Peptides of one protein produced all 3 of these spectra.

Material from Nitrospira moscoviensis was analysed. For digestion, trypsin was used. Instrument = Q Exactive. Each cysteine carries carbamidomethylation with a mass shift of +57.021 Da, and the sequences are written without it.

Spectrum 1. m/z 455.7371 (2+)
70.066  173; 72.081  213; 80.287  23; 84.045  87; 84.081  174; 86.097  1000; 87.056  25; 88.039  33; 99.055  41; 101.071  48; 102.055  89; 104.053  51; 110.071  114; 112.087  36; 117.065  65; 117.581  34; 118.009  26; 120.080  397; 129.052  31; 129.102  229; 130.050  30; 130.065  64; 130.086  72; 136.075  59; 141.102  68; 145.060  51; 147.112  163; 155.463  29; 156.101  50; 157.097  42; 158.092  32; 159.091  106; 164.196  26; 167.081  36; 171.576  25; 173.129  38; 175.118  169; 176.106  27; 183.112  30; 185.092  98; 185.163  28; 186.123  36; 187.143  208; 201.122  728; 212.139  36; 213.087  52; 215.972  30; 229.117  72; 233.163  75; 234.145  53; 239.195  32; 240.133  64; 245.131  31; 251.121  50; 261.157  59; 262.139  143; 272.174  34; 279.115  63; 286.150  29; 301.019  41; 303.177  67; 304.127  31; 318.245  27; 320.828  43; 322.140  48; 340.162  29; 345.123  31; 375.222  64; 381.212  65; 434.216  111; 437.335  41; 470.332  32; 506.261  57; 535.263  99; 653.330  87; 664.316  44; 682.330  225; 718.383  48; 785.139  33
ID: GSLFMIDK (confidence 0.99)
Ions assigned: 147.112 is y1; 262.139 is y2; 375.222 is y3; 506.261 is y4; 653.330 is y5; 145.060 is b2; 129.102 is y1-H2O; 130.086 is y1-NH3; 240.133 is b3-H2O; 117.065 is a2; 84.081 is immonium K-NH3; 86.097 is immonium L/I; 88.039 is immonium D; 104.053 is immonium M; 120.080 is immonium F

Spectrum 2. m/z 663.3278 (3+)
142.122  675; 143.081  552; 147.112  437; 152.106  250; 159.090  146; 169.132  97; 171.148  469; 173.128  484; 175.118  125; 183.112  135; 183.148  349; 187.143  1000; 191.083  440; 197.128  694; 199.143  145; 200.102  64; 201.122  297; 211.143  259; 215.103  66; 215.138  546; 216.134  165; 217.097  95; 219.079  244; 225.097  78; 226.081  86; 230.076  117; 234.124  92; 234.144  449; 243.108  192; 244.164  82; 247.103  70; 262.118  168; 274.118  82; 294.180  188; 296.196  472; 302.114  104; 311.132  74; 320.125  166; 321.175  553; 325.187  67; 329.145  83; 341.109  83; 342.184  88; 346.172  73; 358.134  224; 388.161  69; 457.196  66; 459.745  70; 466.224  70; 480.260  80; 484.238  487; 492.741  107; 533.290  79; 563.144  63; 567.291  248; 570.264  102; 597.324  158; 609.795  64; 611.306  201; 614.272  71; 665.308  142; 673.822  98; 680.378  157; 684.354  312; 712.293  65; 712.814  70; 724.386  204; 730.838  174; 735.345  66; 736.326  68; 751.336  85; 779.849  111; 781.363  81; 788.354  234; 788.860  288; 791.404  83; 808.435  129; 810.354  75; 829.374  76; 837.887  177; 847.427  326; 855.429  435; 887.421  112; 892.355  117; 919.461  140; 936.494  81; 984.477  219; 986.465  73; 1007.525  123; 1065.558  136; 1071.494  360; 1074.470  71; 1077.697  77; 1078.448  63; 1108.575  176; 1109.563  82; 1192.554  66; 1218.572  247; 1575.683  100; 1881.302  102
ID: LTVVDNQFSHYSIYSSK (confidence 0.99)
Ions assigned: 147.112 is y1; 234.144 is y2; 321.175 is y3; 484.238 is y4; 597.324 is y5; 684.354 is y6; 984.477 is y8; 492.741 is y8^2; 1071.494 is y9; 1218.572 is y10; 609.795 is y10^2; 673.822 is y11^2; 730.838 is y12^2; 788.354 is y13^2; 837.887 is y14^2; 887.421 is y15^2; 215.138 is b2; 216.134 is y2-H2O; 466.224 is y4-H2O; 665.308 is y11-NH3^2; 779.849 is y13-NH3^2; 829.374 is y14-NH3^2; 197.128 is b2-H2O; 296.196 is b3-H2O; 187.143 is a2; 171.148 is int(VV-CO); 173.128 is int(TV-CO); 183.112 is int(TV-H2O); 199.143 is int(VV); 201.122 is int(TV); 215.103 is int(VD); 225.097 is int(SH); 230.076 is int(DN); 243.108 is int(NQ); 329.145 is int(VDN); 358.134 is int(DNQ); 388.161 is int(SHY); 788.860 is y13^2 isotope

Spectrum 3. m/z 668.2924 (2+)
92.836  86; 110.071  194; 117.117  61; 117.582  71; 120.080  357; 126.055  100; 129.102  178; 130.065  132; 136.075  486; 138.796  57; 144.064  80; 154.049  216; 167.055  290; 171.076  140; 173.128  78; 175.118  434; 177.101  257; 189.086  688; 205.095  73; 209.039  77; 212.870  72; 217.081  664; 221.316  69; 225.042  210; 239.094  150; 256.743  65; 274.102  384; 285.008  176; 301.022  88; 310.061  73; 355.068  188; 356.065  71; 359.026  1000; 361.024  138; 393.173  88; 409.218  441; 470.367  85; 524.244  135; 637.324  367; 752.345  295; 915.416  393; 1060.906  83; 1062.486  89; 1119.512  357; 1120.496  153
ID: SEGFYDLDAYR (confidence 0.99)
Ions assigned: 175.118 is y1; 409.218 is y3; 524.244 is y4; 637.324 is y5; 915.416 is y7; 1062.486 is y8; 1119.512 is y9; 217.081 is b2; 274.102 is b3; 189.086 is a2; 177.101 is int(GF-CO); 205.095 is int(GF); 120.080 is immonium F; 136.075 is immonium Y

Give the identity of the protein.
Uncharacterized protein (NITMOv2_3622, A0A0K2GGQ1).

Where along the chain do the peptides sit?
SEGFYDLDAYR (110-120), GSLFMIDK (121-128), LTVVDNQFSHYSIYSSK (142-158).

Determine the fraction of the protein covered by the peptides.
36 of its 593 residues (6%).